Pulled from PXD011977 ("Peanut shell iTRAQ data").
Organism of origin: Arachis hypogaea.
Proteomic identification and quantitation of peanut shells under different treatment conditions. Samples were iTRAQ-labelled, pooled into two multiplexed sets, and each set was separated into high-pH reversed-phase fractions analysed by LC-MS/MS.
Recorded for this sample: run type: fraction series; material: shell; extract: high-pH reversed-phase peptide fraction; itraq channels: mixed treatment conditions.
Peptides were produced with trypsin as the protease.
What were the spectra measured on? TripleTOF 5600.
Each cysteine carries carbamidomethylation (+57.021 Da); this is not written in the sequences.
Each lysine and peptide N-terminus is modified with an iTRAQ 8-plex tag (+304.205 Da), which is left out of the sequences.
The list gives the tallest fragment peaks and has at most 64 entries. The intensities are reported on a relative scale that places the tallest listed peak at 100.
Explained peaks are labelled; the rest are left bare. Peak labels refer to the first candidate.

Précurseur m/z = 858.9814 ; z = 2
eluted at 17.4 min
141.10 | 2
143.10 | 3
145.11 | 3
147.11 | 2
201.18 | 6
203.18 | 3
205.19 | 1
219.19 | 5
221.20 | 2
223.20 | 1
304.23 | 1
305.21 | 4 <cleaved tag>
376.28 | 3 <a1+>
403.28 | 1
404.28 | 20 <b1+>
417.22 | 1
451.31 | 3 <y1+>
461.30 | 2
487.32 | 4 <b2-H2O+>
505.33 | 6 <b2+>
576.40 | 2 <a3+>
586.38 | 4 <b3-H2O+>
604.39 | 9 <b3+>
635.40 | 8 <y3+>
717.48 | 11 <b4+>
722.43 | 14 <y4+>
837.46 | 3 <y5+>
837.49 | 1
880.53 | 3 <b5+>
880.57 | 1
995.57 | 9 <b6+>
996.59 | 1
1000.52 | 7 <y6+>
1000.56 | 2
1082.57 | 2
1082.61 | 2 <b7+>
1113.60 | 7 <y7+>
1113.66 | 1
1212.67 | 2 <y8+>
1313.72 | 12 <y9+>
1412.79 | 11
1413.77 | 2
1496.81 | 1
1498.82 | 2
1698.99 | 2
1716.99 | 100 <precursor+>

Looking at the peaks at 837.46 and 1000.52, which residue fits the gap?
Gap 163.06: tyrosine (Y), residue mass 163.06.

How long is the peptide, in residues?
Peptide length = 10 residues.

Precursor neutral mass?
Multiplying (m/z − 1.00728) by 2 gives a neutral mass of 1715.948 Da.

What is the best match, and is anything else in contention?
VTVIYDSPSK (99%)

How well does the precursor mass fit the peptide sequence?
A theoretical m/z of 859.0032 puts the error at -25.4 ppm.

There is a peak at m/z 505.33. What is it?
At m/z 505.33 the ion is b2+, which denotes the first 2 residues (VT), charge 1+.

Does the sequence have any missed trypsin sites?
None were missed.